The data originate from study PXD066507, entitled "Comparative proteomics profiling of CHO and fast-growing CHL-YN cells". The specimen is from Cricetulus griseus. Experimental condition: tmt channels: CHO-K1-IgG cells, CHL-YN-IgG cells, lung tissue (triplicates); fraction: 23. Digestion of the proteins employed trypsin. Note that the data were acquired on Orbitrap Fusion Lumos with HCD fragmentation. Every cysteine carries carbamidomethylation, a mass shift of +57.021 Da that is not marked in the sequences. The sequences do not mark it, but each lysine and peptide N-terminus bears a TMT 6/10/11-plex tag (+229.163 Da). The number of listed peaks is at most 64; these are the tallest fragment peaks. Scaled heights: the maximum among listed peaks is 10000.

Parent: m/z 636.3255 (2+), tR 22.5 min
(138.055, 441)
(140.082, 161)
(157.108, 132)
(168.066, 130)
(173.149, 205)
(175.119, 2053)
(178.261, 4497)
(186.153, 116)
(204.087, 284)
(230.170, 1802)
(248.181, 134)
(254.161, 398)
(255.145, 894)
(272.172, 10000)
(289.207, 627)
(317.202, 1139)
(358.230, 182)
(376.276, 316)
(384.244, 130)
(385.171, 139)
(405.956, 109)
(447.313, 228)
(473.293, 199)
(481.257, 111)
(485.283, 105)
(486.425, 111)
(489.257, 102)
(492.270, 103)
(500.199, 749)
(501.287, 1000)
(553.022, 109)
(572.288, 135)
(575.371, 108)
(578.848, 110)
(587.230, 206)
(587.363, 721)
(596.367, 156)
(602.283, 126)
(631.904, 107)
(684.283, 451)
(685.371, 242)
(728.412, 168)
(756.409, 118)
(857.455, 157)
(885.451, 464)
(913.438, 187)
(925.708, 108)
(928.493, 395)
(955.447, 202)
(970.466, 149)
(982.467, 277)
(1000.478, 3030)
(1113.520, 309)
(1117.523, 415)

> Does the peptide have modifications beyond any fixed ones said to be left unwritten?
Modifications to report: none.

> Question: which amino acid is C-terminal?
R, that is, arginine.

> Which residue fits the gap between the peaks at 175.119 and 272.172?
That is a gap of 97.053, so it matches proline (P) (residue mass 97.053).

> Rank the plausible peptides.
SPSPSAEDPR, probability 99%

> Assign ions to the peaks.
| m/z | ion |
|---|---|
| 272.17 | y_2 |
| 1000.48 | b_8 |
| 175.12 | y_1 |
| 230.17 | cleaved tag |
| 317.20 | b_1 |
| 501.29 | b_3 |
| 255.15 | y_2-NH3 |
| 500.20 | internal PSAED |
| 289.21 | a_1 |
| 885.45 | b_7 |
| 254.16 | y_2-H2O |
| 982.47 | b_8-H2O |
| 685.37 | b_5 |
| 955.45 | y_9 |
| 473.29 | a_3 |
| 728.41 | a_6 |
| 857.46 | a_7 |
| 385.17 | internal PSAE |
| 157.11 | y_1-H2O |
| 756.41 | b_6 |

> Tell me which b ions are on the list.
b1, b3, b5, b6, b7 and b8.

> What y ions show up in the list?
y1, y2 and y9.

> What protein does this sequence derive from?
Metastasis-associated protein MTA3 isoform X2 (Mta3, A0A9J7G1J6), residues 447 to 456 (shared; other genes: 3).